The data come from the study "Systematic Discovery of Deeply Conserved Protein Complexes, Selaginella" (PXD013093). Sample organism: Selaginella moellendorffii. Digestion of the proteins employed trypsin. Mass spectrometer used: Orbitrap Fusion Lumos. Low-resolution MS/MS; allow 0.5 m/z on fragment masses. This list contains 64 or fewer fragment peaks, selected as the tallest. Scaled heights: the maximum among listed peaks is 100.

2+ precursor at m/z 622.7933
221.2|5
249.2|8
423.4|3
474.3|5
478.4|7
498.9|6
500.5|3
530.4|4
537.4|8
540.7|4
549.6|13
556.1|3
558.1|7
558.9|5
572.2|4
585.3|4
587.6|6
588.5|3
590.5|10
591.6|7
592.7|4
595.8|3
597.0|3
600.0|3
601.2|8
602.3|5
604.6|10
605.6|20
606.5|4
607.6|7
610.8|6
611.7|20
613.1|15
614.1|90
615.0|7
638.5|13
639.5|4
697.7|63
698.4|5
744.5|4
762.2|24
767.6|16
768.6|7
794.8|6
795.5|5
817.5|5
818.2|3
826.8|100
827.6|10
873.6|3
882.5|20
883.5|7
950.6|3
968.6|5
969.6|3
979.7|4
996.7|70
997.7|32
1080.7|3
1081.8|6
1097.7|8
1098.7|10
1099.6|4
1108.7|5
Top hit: FTNDETNYIK (99%)
PTMs: none
Chemical formula: C55H81N13O20
Error: -0.0 ppm
Matched intensity: 46%
Backbone bonds with an ion: 8 of 9
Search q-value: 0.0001
Protein: Acireductone dioxygenase (SELMODRAFT_407059, D8R3S7)
Position in protein: 137-146
Species: Selaginella moellendorffii
Neutral mass: 1243.572 Da
Matched peaks: a2 = 221.2, b2 = 249.2, y3 = 423.4, b4 = 478.4, y8^2 = 498.9, y4 = 537.4, y9^2 = 549.6, b5-NH3 = 590.5, prec-H2O^2 = 614.1, y5 = 638.5, y5 M+1 = 639.5, y6 = 767.6, y6 M+1 = 768.6, y7 = 882.5, y7 M+1 = 883.5, b8-NH3 = 968.6, b8-NH3 M+1 = 969.6, y8-NH3 = 979.7, y8 = 996.7, y8 M+1 = 997.7, y9 = 1097.7, b9 = 1098.7, b9 M+1 = 1099.6